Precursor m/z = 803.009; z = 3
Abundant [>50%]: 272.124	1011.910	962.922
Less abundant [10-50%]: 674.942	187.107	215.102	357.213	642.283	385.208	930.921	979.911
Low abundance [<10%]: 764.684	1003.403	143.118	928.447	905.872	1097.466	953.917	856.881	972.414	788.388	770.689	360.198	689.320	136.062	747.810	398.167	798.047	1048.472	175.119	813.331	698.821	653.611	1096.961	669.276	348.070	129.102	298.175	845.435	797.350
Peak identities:
175.119 y1 +R
360.198 y4 +GAG
928.447 y9
747.810 y14^2+
813.331 y15^2+ +M
905.872 y17^2+ +GQ
1011.910 y19^2+ +PD
1096.961 y21^2+ +GL
215.102 b2 +DV
272.124 b3 +G
385.208 b4 +L
698.821 y14-98^2+
856.881 y17-98^2+
962.922 y19-98^2+
979.911 y19-64^2+
1003.403 y19-17^2+
187.107 a2
357.213 a4
398.167 internal PDGQ
1097.466 y21^2+ iso1
Possible peptides:
1. DVGLPDGQMGNS[+79.9663]EVGHM[+15.9949]NLGAGR 0.90
Modified residues: phosphorylation on S12 and oxidation on M17 | Explained intensity: 71% | Bonds covered: 9 of 22

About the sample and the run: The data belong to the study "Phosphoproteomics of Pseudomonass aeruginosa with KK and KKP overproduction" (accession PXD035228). The sample was obtained from Pseudomonas aeruginosa PAO1. Recorded for this sample: strain: PAO1; genotype: overexpression of pfkA-pfkB-pfpC (KKP) from pHERD20T; treatment: L-arabinose induction; medium: LB with ampicillin. Proteins were proteolysed with trypsin. The instrument was Q Exactive HF, and the fragmentation method was HCD.